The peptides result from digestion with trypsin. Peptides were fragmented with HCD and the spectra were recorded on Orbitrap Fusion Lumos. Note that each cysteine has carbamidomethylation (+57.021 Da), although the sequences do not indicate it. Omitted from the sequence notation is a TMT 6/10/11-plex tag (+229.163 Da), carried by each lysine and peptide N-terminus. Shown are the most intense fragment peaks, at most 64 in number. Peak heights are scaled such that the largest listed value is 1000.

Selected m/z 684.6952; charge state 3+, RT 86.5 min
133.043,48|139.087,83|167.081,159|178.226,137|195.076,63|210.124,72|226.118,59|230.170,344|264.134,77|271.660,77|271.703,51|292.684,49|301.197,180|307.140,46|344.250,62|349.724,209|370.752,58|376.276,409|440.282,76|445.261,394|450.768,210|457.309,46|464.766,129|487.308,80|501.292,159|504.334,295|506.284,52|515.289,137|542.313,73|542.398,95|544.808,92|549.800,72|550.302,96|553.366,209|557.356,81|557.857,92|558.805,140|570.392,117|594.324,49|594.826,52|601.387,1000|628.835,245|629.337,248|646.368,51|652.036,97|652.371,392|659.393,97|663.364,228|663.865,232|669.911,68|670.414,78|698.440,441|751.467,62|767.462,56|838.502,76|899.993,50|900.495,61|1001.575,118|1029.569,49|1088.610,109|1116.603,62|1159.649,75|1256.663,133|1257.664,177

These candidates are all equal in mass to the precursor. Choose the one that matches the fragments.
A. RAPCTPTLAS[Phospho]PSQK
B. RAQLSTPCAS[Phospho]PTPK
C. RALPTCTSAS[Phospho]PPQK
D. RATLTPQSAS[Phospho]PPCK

C fits best. Counting the matched b and y ions gives 3 for A, 4 for B, 14 for C and 2 for D.

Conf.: 99%
What each peak is:
  376.276 y1 +K
  504.334 y2 +Q
  601.387 y3 +P
  301.197 y3^2+
  698.440 y4 +P
  349.724 y4^2+
  457.309 b2 +RA
  570.392 b3 +L
  464.766 b6^2+ +PTC
  1029.569 b7 +T
  515.289 b7^2+
  1116.603 b8 +S
  558.805 b8^2+
  594.324 b9^2+ +A
  487.308 y2-NH3
  292.684 y3-NH3^2+
  767.462 y5-H3PO4
  838.502 y6-H3PO4
  440.282 b2-NH3
  553.366 b3-NH3
  751.467 b5-NH3
  506.284 b7-H2O^2+
  549.800 b8-H2O^2+
  1256.663 b10-H3PO4
  628.835 b10-H3PO4^2+
  542.398 a3
  1001.575 a7
  1088.610 a8
  652.036 precursor-H3PO4^3+
  226.118 int(PQ)
  133.043 imm. C(cam)
  230.170 intact tag
  550.302 b8-H2O^2+ iso1
  594.826 b9^2+ iso1
  629.337 b10-H3PO4^2+ iso1
  1257.664 b10-H3PO4 iso1